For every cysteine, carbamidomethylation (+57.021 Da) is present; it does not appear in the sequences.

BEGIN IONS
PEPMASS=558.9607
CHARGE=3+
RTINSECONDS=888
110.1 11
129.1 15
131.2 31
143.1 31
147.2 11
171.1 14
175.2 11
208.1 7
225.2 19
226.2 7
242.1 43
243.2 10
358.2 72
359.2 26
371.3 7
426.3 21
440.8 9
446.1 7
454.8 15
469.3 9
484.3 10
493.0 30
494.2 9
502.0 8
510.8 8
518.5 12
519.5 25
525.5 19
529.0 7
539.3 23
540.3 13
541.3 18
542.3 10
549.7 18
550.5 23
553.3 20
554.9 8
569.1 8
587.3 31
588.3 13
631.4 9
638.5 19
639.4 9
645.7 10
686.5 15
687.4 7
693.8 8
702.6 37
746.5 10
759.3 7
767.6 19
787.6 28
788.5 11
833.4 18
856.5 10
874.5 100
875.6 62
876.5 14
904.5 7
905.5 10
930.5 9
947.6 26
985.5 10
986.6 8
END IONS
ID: TGINKQEHEVLGGHR
How sure: 99%
PTMs: none
Elemental formula: C70H115N25O23
Monoisotopic mass: 1673.8598 Da
Intensity explained: 35%
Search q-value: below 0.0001
Organism: Toxoplasma gondii
Measured neutral mass: 1673.860 Da
Interpreted peaks:
175.2,y1
426.3,y4
539.3,y5
638.5,y6
767.6,y7
904.5,y8
645.7,y11^2+
702.6,y12^2+
759.3,y13^2+
787.6,y14^2+
525.5,y14^3+
454.8,b8^2+
519.5,b9^2+
569.1,b10^2+
446.1,b8-H2O^2+
131.2,a2
358.2,a4
553.3,precursor-H2O^3+
110.1,H immonium
639.4,y6 13C

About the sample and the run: In terms of species, the sample is from Toxoplasma gondii. Digest: trypsin. Measured on Orbitrap Eclipse. The fragment scans are low resolution (about ±0.5 m/z).